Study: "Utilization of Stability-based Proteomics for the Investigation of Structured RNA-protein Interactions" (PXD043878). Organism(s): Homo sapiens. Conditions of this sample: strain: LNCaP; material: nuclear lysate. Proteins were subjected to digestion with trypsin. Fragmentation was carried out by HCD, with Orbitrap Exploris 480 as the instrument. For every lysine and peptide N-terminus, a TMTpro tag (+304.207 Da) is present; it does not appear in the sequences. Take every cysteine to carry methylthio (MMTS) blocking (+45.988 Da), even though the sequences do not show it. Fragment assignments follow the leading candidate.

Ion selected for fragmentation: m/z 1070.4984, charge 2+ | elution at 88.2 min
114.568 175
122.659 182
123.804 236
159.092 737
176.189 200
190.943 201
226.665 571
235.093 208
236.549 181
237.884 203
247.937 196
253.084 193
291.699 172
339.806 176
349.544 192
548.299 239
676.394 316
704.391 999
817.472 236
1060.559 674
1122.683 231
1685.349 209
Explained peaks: b4 704.391, imm W 159.092, b7 1060.559, a4 676.394, b2 548.299, b5 817.472
Assignment: QDGVLQDWVIDDCIGN [very likely]
Molecular formula: C85[13C]7H143N21[15N]2O31S2
Mass error: -5.4 ppm
Bonds covered: 4 of 15
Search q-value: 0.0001
From protein: Cleavage and polyadenylation specificity factor subunit 5 (NUDT21, O43809)
Protein positions: 132-147
Taxon: Homo sapiens
Observed mass: 2138.982 Da
Order not fixed by the main ion series: Q1-D2, G3-V4, Q6-D7, W8-N16